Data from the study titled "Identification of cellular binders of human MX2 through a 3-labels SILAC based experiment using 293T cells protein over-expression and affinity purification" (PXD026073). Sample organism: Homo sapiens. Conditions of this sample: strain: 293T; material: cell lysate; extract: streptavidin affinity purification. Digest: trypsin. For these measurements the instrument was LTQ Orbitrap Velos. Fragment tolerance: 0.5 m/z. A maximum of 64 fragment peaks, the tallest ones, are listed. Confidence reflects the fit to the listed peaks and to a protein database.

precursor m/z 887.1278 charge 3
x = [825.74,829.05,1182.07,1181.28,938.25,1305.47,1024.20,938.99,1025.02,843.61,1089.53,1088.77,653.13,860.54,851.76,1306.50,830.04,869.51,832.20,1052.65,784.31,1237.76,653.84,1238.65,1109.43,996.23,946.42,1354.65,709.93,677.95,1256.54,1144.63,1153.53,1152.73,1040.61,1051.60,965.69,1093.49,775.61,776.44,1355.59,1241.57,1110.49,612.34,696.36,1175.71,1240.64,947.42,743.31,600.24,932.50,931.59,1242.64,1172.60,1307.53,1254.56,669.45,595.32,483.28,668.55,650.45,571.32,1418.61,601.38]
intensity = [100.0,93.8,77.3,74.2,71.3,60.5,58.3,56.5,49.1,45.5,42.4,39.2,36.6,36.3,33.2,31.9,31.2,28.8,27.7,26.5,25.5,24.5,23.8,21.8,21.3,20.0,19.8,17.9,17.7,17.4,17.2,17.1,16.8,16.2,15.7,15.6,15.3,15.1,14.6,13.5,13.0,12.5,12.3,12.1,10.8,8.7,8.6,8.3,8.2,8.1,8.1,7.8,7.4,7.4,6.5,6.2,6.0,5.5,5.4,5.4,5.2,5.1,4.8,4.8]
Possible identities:
1) ALIGQEGDPDLK(+4.03)LPDFSYC(+57.02)ILER(+6.02) | 99%
Mods: a SILAC label on K12, carbamidomethylation on C19 and a heavy SILAC label on R23; Precursor mass error: +0.3 ppm; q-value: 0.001; From protein: General transcription factor 3C polypeptide 1 (GTF3C1, Q12789); Protein positions: 161-183; Observed mass: 2658.362 Da; Order not fixed by the main ion series: A1-L2, G7-D8, P9-D10, P14-D15, S17-Y18, C19-L21, E22-R23
Peak annotations: y5 at 696.36; y7 at 946.42; y8 at 1093.49; y10 at 1305.47; y10^2 at 653.13; y11 at 1418.61; y11^2 at 709.93; y13^2 at 832.20; y15^2 at 938.25; y17^2 at 1024.20; y18^2 at 1089.53; y19^2 at 1153.53; y20^2 at 1182.07; y21^3 at 825.74; b5 at 483.28; b6 at 612.34; b8 at 784.31; b11 at 1109.43; b12 at 1241.57; b13 at 1354.65; b13^2 at 677.95; b21^2 at 1175.71; y20-H2O^2 at 1172.60; b6-NH3 at 595.32; b10 or y16^2 at 996.23; y7+i at 947.42; b11+i at 1110.49; b12+i at 1242.64; y10+i at 1306.50; b13+i at 1355.59